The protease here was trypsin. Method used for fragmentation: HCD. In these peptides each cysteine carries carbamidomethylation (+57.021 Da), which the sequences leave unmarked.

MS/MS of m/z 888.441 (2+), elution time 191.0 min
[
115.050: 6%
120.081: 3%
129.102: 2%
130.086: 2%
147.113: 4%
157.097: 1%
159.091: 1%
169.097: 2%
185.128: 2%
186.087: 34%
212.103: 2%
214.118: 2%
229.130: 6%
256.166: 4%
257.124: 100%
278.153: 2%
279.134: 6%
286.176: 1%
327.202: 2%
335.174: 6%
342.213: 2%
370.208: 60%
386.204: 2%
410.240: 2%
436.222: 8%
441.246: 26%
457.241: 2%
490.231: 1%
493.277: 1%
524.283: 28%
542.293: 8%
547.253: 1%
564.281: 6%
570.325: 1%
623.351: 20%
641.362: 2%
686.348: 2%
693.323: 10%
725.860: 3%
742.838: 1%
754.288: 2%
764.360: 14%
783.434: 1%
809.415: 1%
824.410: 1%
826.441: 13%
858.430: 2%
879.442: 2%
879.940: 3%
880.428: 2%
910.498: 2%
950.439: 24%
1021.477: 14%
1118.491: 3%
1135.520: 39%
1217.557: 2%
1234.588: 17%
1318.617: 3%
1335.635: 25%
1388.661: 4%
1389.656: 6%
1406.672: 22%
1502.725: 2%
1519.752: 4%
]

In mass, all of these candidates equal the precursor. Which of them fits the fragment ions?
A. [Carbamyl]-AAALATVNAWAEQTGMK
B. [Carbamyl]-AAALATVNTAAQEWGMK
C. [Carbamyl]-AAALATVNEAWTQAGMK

Candidate A, [Carbamyl]-AAALATVNAWAEQTGMK. Totals of matched b and y ions: 22 for A, 16 for B and 16 for C.

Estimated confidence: very high
Peak assignments:
115.050: b1
129.102: y1-H2O
130.086: y1-NH3
147.113: y1
159.091: imm. W
185.128: internal AL
186.087: b2
214.118: internal VN
229.130: a3
256.166: internal AAL
257.124: b3
278.153: y2
286.176: internal LAT
327.202: internal AALA
335.174: y3
342.213: a4
370.208: b4
386.204: internal ATVN
436.222: y4
441.246: b5
524.283: b6-H2O
542.293: b6
547.253: y5-NH3
564.281: y5
623.351: b7-H2O
641.362: b7
693.323: y6
764.360: y7
809.415: b9-NH3
826.441: b9
879.442: precursor-H2O++
879.940: precursor-H2O++ M+1
950.439: y8
1021.477: y9
1118.491: y10-NH3
1135.520: y10
1217.557: y11-NH3
1234.588: y11
1318.617: y12-NH3
1335.635: y12
1388.661: y13-H2O
1389.656: y13-NH3
1406.672: y13
1502.725: y14-NH3
1519.752: y14